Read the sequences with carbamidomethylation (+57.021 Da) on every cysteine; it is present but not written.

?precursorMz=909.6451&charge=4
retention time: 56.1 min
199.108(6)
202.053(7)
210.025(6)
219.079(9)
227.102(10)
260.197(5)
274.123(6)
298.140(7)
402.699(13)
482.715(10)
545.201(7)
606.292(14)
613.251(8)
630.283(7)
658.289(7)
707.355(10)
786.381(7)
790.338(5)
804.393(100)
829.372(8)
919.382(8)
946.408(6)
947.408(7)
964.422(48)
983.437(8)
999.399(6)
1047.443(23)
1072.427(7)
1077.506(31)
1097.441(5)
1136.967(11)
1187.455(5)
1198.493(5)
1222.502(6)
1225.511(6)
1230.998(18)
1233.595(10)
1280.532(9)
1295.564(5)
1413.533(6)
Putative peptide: AM[Oxidation]AQEKDEQPEAGGCTHASEQMGVLCPTGCELK (prob. 90%)
Modified residues: oxidation on M2
Formula: C145H235N43O56S5
Calculated mass: 3634.5466 Da
Error: +1.3 ppm
Explained intensity: 73%
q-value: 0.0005
Species: Salmo salar
Observed mass: 3634.551 Da
Order taken from the database: A1-M2, A3-D7, P10-E20, Q21-M22, G23-V24, P27-T28, G29-E31, L32-K33
Peak annotations: 199.108 = int(PT), 219.079 = b(2), 227.102 = int(PE), 260.197 = y(2), 274.123 = int(LC), 298.140 = int(PEA), 402.699 = y(7) 2+, 482.715 = y(8) 2+, 545.201 = int(PTGCE), 606.292 = y(5), 658.289 = b(6)-NH3, 786.381 = y(7)-H2O, 790.338 = b(7), 804.393 = y(7), 919.382 = b(8), 946.408 = y(8)-H2O, 964.422 = y(8), 983.437 = b(9)-CH4SO, 999.399 = b(19)-NH3 2+, 1047.443 = b(9), 1072.427 = b(20) 2+, 1077.506 = y(9), 1233.595 = y(11)

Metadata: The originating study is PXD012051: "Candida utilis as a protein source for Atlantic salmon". The sample was prepared from Salmo salar. Recorded for this sample: material: blood plasma. The proteins underwent trypsin digestion. Spectrometer: Q Exactive.